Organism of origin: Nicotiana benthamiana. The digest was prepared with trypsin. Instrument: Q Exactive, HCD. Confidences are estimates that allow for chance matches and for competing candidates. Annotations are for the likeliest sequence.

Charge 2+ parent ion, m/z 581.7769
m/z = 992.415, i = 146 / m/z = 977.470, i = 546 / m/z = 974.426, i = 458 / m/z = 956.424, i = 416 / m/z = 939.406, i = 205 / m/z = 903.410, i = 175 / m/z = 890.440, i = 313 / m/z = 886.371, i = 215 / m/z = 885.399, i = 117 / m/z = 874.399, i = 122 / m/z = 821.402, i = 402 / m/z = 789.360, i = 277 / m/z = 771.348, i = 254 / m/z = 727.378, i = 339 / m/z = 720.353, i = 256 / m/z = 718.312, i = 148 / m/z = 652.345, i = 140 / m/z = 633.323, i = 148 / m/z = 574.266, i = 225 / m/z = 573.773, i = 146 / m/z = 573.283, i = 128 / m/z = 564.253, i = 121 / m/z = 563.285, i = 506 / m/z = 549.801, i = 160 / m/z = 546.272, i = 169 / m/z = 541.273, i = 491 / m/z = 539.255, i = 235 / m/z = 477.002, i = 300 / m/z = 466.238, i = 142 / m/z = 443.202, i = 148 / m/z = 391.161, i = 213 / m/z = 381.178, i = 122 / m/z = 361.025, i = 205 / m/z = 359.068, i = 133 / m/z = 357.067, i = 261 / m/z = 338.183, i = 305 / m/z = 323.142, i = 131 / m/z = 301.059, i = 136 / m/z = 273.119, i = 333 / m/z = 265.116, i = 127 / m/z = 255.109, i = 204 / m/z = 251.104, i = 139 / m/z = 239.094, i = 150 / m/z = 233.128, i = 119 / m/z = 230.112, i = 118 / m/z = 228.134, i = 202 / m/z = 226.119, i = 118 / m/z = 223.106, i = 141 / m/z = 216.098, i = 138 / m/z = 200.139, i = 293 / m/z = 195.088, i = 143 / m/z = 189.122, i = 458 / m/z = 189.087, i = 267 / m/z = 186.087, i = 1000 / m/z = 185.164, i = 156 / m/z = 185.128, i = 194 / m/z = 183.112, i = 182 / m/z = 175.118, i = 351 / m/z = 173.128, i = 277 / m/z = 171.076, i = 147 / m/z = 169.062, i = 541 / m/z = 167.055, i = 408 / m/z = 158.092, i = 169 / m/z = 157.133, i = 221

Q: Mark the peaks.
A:
158.092 → a2
169.062 → b2-NH3
186.087 → b2
189.122 → y2
216.098 → int. GSA
255.109 → b3-H2O
273.119 → b3
443.202 → b9-H2O++
541.273 → y6
727.378 → y8
885.399 → b9-H2O
886.371 → b9-NH3
890.440 → y9
903.410 → b9
956.424 → b10-H2O
974.426 → b10
977.470 → y10

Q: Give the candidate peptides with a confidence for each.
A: {"ANSYSVHGSALG": "confident"}

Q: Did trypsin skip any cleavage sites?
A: There are none.